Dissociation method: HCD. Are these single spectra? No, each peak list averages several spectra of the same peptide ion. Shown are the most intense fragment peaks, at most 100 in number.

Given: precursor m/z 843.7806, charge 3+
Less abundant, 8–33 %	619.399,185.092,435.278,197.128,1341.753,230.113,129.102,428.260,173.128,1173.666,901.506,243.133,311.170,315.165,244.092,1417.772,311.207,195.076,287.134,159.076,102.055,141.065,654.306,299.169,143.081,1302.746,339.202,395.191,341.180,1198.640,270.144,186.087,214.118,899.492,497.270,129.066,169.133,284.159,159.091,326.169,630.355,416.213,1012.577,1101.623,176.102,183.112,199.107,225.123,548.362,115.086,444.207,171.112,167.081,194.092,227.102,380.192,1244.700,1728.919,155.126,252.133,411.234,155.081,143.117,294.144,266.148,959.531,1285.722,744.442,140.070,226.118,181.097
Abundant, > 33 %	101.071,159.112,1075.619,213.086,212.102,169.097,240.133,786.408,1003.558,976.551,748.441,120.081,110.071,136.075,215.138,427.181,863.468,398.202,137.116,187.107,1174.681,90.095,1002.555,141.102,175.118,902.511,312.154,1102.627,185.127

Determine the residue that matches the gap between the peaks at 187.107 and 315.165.
A gap of 128.058 fits glutamine (Q), residue mass 128.059.

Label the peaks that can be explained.
185.127  y1
299.169  y2
435.278  y3
548.362  y4
619.399  y5
748.441  y6
863.468  y7
976.551  y8
1075.619  y9
1174.681  y10
1302.746  y11
1417.772  y12
1728.919  y15
187.107  b2
315.165  b3
416.213  b4
959.531  y8-NH3
1285.722  y11-NH3
169.097  b2-H2O
398.202  b4-H2O
497.270  b5-H2O
159.112  a2
287.134  int(TGQ)
312.154  int(PDV)
427.181  int(PDVD)
654.306  int(PDVDQV)
101.071  imm Q
102.055  imm E

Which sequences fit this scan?
SVQTVTGQPDVDQVVLDEAIK[Label:13C(6)15N(2)]NR[Label:13C(6)15N(4)]
Estimated confidence: 99%

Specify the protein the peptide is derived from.
Probable L,D-transpeptidase YbiS (ybiS, P0AAX8), residues 276 to 298.

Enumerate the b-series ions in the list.
b2, b3 and b4.